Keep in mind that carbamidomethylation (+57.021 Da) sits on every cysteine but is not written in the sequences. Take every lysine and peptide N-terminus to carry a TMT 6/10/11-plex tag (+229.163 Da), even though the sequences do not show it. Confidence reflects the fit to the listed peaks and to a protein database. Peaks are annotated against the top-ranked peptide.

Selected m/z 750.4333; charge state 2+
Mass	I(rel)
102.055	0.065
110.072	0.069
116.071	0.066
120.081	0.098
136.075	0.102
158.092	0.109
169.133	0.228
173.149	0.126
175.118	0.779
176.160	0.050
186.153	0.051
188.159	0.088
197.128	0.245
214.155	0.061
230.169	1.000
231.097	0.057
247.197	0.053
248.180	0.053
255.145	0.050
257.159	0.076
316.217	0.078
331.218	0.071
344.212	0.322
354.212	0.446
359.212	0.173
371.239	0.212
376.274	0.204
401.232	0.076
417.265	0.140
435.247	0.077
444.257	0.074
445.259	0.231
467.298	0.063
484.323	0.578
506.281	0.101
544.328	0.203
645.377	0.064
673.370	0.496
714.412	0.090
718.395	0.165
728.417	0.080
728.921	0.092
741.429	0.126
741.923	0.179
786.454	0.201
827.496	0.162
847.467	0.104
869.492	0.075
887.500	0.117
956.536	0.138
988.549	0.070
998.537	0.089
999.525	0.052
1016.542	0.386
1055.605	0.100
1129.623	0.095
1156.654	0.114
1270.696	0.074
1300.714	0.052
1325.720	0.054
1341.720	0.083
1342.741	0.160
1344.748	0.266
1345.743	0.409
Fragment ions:
102.055	Imm-E
158.092	y1-NH3
169.133	int PV-CO
175.118	y1
197.128	int PV
230.169	cleaved tag
231.097	int TE
257.159	y2-NH3
316.217	a1
344.212	b1
354.212	y3-NH3
371.239	y3
417.265	a2
445.259	b2
467.298	y4-NH3
484.323	y4
544.328	b3
645.377	a4
673.370	b4
714.412	y6
741.429	p-H2O^2
741.923	p-NH3^2
786.454	b5
827.496	y7
869.492	b6-H2O
887.500	b6
956.536	y8
988.549	a7
998.537	b7-H2O
999.525	b7-NH3
1016.542	b7
1055.605	y9
1129.623	b8
1156.654	y10
Best match: NTVEITELPVR
Confidence in the match: high
Chemical formula: C63[13C]4H115N16[15N]O21 | Species: Mus musculus

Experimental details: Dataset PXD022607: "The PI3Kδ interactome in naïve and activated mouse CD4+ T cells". The sample originates from Mus musculus. Sample conditions: material: CD4+ T cell blasts; extract: streptavidin affinity purification; mixed: p110δ-AviTag vs control pull-down, unstimulated vs TCR-stimulated. The peptides result from digestion with trypsin. Instrument used: Q Exactive Plus. Fragmentation used: HCD.